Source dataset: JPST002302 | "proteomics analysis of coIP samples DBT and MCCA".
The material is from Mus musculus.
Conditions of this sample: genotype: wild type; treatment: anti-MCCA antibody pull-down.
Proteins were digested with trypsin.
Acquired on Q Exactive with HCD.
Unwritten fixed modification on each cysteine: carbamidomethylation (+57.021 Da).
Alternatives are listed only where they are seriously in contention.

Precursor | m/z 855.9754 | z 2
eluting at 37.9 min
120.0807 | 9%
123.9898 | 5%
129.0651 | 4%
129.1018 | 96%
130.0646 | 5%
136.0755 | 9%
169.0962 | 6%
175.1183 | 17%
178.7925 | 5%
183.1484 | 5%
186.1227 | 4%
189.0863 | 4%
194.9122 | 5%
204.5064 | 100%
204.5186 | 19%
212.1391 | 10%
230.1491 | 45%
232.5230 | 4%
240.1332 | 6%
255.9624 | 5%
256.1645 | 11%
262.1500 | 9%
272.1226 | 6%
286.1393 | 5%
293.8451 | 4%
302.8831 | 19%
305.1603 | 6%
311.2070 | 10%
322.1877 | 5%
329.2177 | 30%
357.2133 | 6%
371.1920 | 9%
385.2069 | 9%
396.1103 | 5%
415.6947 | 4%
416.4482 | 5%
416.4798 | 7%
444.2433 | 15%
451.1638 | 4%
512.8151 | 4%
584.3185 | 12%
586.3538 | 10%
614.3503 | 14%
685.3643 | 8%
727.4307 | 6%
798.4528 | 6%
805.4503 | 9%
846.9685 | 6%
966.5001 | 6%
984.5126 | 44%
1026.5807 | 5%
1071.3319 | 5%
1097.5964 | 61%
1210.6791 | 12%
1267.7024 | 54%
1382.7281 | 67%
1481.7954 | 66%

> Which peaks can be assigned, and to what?
175.1183 [y1 +R], 322.1877 [y2 +F], 584.3185 [y4 +YV], 685.3643 [y5 +T], 798.4528 [y6 +L], 984.5126 [y8 +EG], 1097.5964 [y9 +L], 1210.6791 [y10 +L], 1267.7024 [y11 +G], 1382.7281 [y12 +D], 1481.7954 [y13 +V], 805.4503 [y14²⁺ +K], 230.1491 [b2 +TK], 329.2177 [b3 +V], 444.2433 [b4 +D], 614.3503 [b6 +GL], 727.4307 [b7 +L], 1026.5807 [b10 +EGL], 305.1603 [y2-NH3], 966.5001 [y8-H2O], 212.1391 [b2-H2O], 311.2070 [b3-H2O], 586.3538 [a6], 846.9685 [p-H2O²⁺], 272.1226 [int VDG], 286.1393 [int DGL], 385.2069 [int VDGL], 120.0807 [imm. F], 136.0755 [imm. Y]

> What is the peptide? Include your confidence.
TKVDGLLEGLTYVFR
Estimated confidence: 99%

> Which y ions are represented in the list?
y1, y2, y4, y5, y6, y8, y9, y10, y11, y12, y13 and y14.

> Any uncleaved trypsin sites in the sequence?
The peptide has 1, after K2.

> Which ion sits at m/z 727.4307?
m/z 727.4307 is assigned as b7, that is, the first 7 residues (TKVDGLL), charge 1+.

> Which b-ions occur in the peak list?
b2, b3, b4, b6, b7 and b10.